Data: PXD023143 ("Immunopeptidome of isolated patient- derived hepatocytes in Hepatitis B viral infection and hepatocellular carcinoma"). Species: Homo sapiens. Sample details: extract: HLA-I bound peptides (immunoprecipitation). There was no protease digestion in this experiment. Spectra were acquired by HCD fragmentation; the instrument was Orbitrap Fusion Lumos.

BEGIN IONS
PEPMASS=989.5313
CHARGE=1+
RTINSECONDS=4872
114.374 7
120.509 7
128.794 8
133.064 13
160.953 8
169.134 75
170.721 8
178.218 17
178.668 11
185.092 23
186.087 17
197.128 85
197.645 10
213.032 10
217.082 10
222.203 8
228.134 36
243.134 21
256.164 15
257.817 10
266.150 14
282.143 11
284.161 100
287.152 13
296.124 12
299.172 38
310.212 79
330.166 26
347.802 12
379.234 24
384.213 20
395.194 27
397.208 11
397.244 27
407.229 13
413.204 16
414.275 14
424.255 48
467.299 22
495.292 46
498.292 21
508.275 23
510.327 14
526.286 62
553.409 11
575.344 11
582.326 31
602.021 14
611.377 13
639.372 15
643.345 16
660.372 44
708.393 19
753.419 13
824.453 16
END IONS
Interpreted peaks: y6 (660.372), b2 (243.134), b3 (330.166), b5 (526.286), b6 (639.372), b7 (753.419), b8 (824.453), y6-NH3 (643.345), b5-H2O (508.275), a5 (498.292), a6 (611.377)
Interpretation: LESPVLNAF, probability 99%
Modifications: none; Theoretical neutral mass: 988.5229 Da; Matched intensity: 21%; Taxon: Homo sapiens; Observed mass: 988.524 Da; Order not shown by the fragments: L1-E2, P4-V5